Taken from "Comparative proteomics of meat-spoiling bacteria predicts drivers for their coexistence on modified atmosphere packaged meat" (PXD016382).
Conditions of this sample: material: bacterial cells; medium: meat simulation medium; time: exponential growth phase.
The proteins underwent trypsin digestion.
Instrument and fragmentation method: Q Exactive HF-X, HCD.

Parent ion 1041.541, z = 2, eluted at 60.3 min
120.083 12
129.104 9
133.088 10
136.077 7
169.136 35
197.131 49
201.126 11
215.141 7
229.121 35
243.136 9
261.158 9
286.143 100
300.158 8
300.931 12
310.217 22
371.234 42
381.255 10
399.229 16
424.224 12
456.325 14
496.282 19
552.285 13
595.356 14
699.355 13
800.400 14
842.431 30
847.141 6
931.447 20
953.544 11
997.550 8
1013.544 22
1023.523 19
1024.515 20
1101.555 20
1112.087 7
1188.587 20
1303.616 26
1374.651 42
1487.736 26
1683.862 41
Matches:
- VEGLPVIADSGIMTFQYNK [0.90]
Modified residues: none
Formula: C94H148N22O29S
Bond coverage: 15 of 18
Order not fixed by the main ion series: V1-E2, G11-I12, N18-K19
Peak identities:
- y_2, 261.16
- y_3, 424.22
- y_4, 552.29
- y_5, 699.36
- y_6, 800.40
- y_7, 931.45
- y_9, 1101.56
- y_10, 1188.59
- y_11, 1303.62
- y_12, 1374.65
- y_13, 1487.74
- y_15, 1683.86
- y_15²⁺, 842.43
- b_2, 229.12
- b_3, 286.14
- b_4, 399.23
- b_5, 496.28
- b_6, 595.36
- y_1-H2O, 129.10
- a_2, 201.13
- a_4, 371.23
- internal PV-CO, 169.14
- internal PV, 197.13
- internal EGL, 300.16
- internal LPV, 310.22
- internal PVIA, 381.26
- imm F, 120.08
- imm Y, 136.08